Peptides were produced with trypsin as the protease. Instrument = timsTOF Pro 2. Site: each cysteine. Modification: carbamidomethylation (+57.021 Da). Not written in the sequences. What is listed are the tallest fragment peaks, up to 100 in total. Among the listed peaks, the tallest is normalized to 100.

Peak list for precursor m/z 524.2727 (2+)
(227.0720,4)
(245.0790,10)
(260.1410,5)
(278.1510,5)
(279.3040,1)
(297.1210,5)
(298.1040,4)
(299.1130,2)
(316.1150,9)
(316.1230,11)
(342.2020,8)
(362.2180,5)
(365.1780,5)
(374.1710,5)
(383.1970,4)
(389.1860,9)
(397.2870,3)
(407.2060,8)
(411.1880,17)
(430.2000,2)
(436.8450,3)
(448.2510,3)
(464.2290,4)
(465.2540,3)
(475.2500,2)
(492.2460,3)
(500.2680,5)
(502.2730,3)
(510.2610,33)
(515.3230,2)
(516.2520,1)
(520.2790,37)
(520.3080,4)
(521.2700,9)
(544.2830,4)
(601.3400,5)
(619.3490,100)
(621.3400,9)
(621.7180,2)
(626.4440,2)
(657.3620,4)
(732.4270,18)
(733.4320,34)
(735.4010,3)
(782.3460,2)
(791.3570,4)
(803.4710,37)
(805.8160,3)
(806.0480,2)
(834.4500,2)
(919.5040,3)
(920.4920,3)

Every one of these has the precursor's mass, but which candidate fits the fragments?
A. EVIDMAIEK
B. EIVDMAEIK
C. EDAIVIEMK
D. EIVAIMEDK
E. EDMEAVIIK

Pick C, EDAIVIEMK.

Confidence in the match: almost certain
Annotation: 278.1510 is y2, 520.2790 is y4, 619.3490 is y5, 732.4270 is y6, 803.4710 is y7, 245.0790 is b2, 316.1150 is b3, 260.1410 is y2-H2O, 389.1860 is y3-H2O, 502.2730 is y4-H2O, 601.3400 is y5-H2O, 298.1040 is b3-H2O, 411.1880 is b4-H2O, 510.2610 is b5-H2O, 342.2020 is internal VIE